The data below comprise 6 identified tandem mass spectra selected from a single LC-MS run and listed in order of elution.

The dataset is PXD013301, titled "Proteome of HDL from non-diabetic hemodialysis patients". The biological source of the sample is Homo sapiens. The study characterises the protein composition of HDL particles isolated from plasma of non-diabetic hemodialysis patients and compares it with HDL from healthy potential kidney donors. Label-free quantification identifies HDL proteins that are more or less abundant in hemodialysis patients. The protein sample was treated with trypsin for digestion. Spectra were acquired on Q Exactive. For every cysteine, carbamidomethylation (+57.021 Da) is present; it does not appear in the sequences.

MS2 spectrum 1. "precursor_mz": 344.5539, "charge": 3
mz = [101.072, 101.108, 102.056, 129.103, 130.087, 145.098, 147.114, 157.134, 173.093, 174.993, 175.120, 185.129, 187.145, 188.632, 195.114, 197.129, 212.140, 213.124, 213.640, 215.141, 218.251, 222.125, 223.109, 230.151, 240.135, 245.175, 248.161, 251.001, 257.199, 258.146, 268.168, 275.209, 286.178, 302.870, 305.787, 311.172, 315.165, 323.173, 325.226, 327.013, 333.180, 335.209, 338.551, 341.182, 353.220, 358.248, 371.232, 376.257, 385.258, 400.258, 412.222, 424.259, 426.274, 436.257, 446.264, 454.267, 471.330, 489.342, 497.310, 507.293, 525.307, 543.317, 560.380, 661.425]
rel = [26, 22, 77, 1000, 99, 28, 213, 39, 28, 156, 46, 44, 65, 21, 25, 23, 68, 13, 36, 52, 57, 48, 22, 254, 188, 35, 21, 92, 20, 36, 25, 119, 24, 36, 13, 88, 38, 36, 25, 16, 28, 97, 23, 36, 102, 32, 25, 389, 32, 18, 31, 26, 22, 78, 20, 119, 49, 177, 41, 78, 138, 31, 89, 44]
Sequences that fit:
1. EKLTALTKK (prob. 99%)
Intensity explained: 73%; Protein match: Apolipoprotein B-100 (APOB, P04114); Organism: Homo sapiens
Peak identities: 147.114: y(1); 275.209: y(2); 376.257: y(3); 188.632: y(3)++; 489.342: y(4); 245.175: y(4)++; 560.380: y(5); 661.425: y(6); 258.146: b(2); 371.232: b(3); 543.317: b(5); 129.103: y(1)-H2O; 130.087: y(1)-NH3; 257.199: y(2)-H2O; 358.248: y(3)-H2O; 471.330: y(4)-H2O; 240.135: b(2)-H2O; 353.220: b(3)-H2O; 454.267: b(4)-H2O; 525.307: b(5)-H2O; 102.056: a(1); 230.151: a(2); 338.551: precursor-H2O+++; 145.098: TA-CO internal; 157.134: AL-CO internal; 173.093: TA internal; 185.129: AL internal; 187.145: LT-CO internal; 197.129: LT-H2O internal; 215.141: LT internal; 268.168: LTA-H2O internal; 286.178: LTA internal; 101.108: imm. K

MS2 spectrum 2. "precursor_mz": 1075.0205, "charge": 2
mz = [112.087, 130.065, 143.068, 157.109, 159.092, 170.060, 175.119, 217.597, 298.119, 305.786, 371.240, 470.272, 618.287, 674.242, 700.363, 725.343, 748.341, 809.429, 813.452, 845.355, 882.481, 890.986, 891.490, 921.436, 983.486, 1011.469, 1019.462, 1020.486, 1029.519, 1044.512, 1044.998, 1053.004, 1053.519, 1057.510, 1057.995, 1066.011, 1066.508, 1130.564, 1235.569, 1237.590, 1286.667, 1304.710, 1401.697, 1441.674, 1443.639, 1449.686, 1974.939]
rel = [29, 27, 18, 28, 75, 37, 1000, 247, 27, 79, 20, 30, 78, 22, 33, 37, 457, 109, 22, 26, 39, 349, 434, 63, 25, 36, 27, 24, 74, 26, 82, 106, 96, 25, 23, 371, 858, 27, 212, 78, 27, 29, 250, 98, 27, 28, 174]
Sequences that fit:
1. KGNVATEISTERDLGQCDR (prob. 90%)
Intensity explained: 59%; Protein match: Apolipoprotein B-100 (APOB, P04114); Organism: Homo sapiens
Peak identities: 175.119: y(1); 748.341: y(6); 1019.462: y(8); 1449.686: y(12); 725.343: y(12)++; 470.272: b(5); 700.363: b(7); 813.452: b(8); 1130.564: b(11); 1286.667: b(12); 1401.697: b(13); 1974.939: b(18); 157.109: y(1)-H2O; 845.355: y(7)-H2O; 882.481: b(9)-H2O; 921.436: b(17)-H2O++; 1066.011: precursor-H2O++; 1066.508: precursor-NH3++; 112.087: imm. R-NH3

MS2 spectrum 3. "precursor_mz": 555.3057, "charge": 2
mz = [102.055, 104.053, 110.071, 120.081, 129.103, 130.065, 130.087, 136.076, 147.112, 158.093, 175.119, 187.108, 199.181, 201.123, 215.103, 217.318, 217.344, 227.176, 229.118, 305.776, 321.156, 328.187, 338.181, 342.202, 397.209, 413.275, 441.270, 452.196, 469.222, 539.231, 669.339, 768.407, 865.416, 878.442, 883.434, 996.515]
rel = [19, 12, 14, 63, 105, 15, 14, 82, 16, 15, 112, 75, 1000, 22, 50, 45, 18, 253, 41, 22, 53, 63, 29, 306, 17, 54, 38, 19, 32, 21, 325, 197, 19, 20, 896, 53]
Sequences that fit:
1. LIDVISMYR (prob. 99%)
Intensity explained: 91%; Protein match: Apolipoprotein B-100 (APOB, P04114); Organism: Homo sapiens
Peak identities: 175.119: y(1); 338.181: y(2); 469.222: y(3); 669.339: y(5); 768.407: y(6); 883.434: y(7); 996.515: y(8); 227.176: b(2); 342.202: b(3); 441.270: b(4); 158.093: y(1)-NH3; 321.156: y(2)-NH3; 452.196: y(3)-NH3; 539.231: y(4)-NH3; 865.416: y(7)-H2O; 199.181: a(2); 413.275: a(4); 187.108: DV-CO internal; 201.123: IS internal; 215.103: DV internal; 229.118: ID internal; 328.187: IDV internal; 104.053: imm. M; 136.076: imm. Y

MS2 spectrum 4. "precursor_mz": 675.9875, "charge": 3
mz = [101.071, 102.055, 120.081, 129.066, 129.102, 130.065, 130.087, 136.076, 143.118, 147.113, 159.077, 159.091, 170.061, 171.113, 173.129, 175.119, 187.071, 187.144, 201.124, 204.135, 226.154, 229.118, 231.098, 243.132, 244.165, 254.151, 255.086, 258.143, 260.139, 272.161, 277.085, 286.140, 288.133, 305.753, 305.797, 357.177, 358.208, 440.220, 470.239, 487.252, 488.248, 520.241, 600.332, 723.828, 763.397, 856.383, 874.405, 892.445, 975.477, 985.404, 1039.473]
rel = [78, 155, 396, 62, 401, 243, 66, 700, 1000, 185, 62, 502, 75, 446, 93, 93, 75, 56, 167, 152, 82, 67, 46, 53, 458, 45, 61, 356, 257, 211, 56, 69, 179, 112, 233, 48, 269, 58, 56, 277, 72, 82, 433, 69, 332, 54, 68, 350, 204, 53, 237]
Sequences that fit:
1. GITWGEETLM[Oxidation]EYLENPK (prob. 99%)
Intensity explained: 73%; Protein match: Cytochrome c (CYCS, P62894); Organism: Bos taurus
Peak identities: 147.113: y(1); 244.165: y(2); 358.208: y(3); 487.252: y(4); 600.332: y(5); 763.397: y(6); 892.445: y(7); 1039.473: y(8); 520.241: y(8)++; 171.113: b(2); 272.161: b(3); 129.102: y(1)-H2O; 130.087: y(1)-NH3; 226.154: y(2)-H2O; 975.477: y(8)-CH4SO; 254.151: b(3)-H2O; 856.383: b(8)-H2O; 143.118: a(2); 159.077: GE-CO internal; 187.071: GE internal; 231.098: ET internal; 243.132: LE internal; 260.139: TW-CO internal; 277.085: M[Oxidation]E internal; 288.133: TW internal; 357.177: LEN internal; 102.055: imm. E; 136.076: imm. Y; 159.091: imm. W

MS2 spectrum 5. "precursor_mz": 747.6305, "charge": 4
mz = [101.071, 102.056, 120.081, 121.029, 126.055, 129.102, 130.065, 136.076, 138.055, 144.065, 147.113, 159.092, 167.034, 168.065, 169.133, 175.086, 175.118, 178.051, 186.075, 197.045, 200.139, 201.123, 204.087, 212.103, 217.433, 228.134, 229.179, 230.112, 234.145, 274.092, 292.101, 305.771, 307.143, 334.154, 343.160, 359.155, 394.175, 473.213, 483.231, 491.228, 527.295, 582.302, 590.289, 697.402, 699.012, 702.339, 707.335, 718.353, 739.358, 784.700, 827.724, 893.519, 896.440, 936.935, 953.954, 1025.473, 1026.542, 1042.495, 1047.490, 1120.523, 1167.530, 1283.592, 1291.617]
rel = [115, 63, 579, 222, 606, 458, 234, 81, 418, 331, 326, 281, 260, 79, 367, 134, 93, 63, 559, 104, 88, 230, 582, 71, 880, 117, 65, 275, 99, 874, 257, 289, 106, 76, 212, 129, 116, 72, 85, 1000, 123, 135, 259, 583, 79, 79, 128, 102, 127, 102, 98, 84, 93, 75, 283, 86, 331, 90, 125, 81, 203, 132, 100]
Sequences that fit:
1. LNDLNSVLVM[Oxidation]PTFHVPFTDLQVPSCK (prob. 90%)
Intensity explained: 27%; Protein match: Apolipoprotein B-100 (APOB, P04114); Organism: Homo sapiens
Peak identities: 147.113: y(1); 307.143: y(2); 394.175: y(3); 491.228: y(4); 590.289: y(5); 718.353: y(6); 228.134: b(2); 343.160: b(3); 129.102: y(1)-H2O; 473.213: y(4)-H2O; 739.358: b(7)-NH3; 200.139: a(2); 483.231: PTFH internal; 582.302: PTFHV internal; 101.071: imm. Q; 120.081: imm. F

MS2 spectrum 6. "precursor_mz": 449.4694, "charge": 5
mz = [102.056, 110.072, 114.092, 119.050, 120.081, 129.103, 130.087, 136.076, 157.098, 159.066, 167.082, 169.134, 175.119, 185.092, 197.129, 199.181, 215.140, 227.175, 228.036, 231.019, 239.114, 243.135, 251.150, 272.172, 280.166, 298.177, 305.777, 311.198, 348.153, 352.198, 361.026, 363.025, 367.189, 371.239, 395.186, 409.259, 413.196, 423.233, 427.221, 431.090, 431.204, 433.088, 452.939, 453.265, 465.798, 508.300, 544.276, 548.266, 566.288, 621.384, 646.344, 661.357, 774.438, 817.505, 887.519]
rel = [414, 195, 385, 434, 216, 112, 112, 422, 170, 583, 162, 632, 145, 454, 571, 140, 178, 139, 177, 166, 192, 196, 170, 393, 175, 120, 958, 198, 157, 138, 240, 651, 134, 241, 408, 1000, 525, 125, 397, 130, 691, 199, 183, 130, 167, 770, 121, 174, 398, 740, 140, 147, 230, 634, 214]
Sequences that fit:
1. VPSYTLILPSLELPVLHVPR (prob. 99%)
Intensity explained: 56%; Protein match: Apolipoprotein B-100 (APOB, P04114); Organism: Homo sapiens
Peak identities: 175.119: y(1); 272.172: y(2); 371.239: y(3); 508.300: y(4); 621.384: y(5); 311.198: y(5)++; 817.505: y(7); 409.259: y(7)++; 465.798: y(8)++; 452.939: y(12)+++; 197.129: b(2); 661.357: b(6); 774.438: b(7); 887.519: b(8); 169.134: a(2); 157.098: PS-CO internal; 167.082: PS-H2O internal; 185.092: PS internal; 199.181: LI-CO internal; 215.140: TL internal; 227.175: LI internal; 243.135: LE internal; 251.150: LH internal; 280.166: LPS-H2O internal; 298.177: LPS internal; 348.153: PSY internal; 427.221: PSLE internal; 102.056: imm. E; 110.072: imm. H; 136.076: imm. Y